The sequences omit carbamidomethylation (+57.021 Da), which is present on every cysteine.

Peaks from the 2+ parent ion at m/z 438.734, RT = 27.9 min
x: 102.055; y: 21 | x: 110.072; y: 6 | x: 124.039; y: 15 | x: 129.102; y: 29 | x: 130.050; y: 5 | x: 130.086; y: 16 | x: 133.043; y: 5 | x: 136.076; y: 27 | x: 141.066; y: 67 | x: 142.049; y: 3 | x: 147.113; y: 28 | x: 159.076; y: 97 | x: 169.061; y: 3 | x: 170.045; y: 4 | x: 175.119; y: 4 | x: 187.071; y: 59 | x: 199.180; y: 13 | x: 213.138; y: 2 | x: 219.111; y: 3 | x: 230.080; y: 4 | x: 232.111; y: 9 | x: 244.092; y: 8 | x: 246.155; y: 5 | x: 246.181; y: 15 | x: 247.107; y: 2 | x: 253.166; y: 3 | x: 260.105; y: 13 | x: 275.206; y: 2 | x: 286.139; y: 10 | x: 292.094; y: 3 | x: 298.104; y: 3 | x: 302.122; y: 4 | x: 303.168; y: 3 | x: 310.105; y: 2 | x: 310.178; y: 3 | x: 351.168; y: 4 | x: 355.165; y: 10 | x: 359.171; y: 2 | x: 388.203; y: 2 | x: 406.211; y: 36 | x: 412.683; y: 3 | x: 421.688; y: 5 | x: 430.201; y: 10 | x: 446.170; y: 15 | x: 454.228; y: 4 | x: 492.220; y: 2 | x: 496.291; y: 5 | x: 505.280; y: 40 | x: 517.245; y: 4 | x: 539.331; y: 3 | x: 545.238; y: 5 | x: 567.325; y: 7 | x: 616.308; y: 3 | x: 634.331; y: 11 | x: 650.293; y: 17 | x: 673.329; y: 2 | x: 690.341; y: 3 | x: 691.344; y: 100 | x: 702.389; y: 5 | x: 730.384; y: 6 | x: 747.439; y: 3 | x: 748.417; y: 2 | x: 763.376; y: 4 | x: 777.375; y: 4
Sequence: QDKVCVK
P(correct): 98%
PTMs: only the fixed ones
Intensity explained: 24%
Protein's organism: Mus musculus
Stretches of unproven order: Q1-D2
What each peak is:
x: 102.055; y: 21; ion: none | x: 110.072; y: 6; ion: none | x: 124.039; y: 15; ion: none | x: 129.102; y: 29; ion: y(1)-H2O | x: 130.050; y: 5; ion: none | x: 130.086; y: 16; ion: y(1)-NH3 | x: 133.043; y: 5; ion: imm C(cam) | x: 136.076; y: 27; ion: none | x: 141.066; y: 67; ion: none | x: 142.049; y: 3; ion: none | x: 147.113; y: 28; ion: y(1) | x: 159.076; y: 97; ion: none | x: 169.061; y: 3; ion: none | x: 170.045; y: 4; ion: none | x: 175.119; y: 4; ion: none | x: 187.071; y: 59; ion: none | x: 199.180; y: 13; ion: none | x: 213.138; y: 2; ion: none | x: 219.111; y: 3; ion: none | x: 230.080; y: 4; ion: none | x: 232.111; y: 9; ion: none | x: 244.092; y: 8; ion: b(2) | x: 246.155; y: 5; ion: none | x: 246.181; y: 15; ion: y(2) | x: 247.107; y: 2; ion: none | x: 253.166; y: 3; ion: none | x: 260.105; y: 13; ion: none | x: 275.206; y: 2; ion: none | x: 286.139; y: 10; ion: none | x: 292.094; y: 3; ion: none | x: 298.104; y: 3; ion: none | x: 302.122; y: 4; ion: none | x: 303.168; y: 3; ion: none | x: 310.105; y: 2; ion: none | x: 310.178; y: 3; ion: none | x: 351.168; y: 4; ion: none | x: 355.165; y: 10; ion: b(3)-NH3 | x: 359.171; y: 2; ion: none | x: 388.203; y: 2; ion: y(3)-H2O | x: 406.211; y: 36; ion: y(3) | x: 412.683; y: 3; ion: none | x: 421.688; y: 5; ion: none | x: 430.201; y: 10; ion: none | x: 446.170; y: 15; ion: none | x: 454.228; y: 4; ion: b(4)-NH3 | x: 492.220; y: 2; ion: none | x: 496.291; y: 5; ion: none | x: 505.280; y: 40; ion: y(4) | x: 517.245; y: 4; ion: none | x: 539.331; y: 3; ion: none | x: 545.238; y: 5; ion: none | x: 567.325; y: 7; ion: none | x: 616.308; y: 3; ion: none | x: 634.331; y: 11; ion: none | x: 650.293; y: 17; ion: none | x: 673.329; y: 2; ion: none | x: 690.341; y: 3; ion: none | x: 691.344; y: 100; ion: none | x: 702.389; y: 5; ion: none | x: 730.384; y: 6; ion: y(6)-H2O | x: 747.439; y: 3; ion: none | x: 748.417; y: 2; ion: none | x: 763.376; y: 4; ion: none | x: 777.375; y: 4; ion: none

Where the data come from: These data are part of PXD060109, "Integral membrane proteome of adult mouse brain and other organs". This one is from Mus musculus. Experimental condition: genotype: wild type; material: skeletal muscle; extract: integral membrane fraction (carbonate-extracted); time: adult. The digestion used trypsin.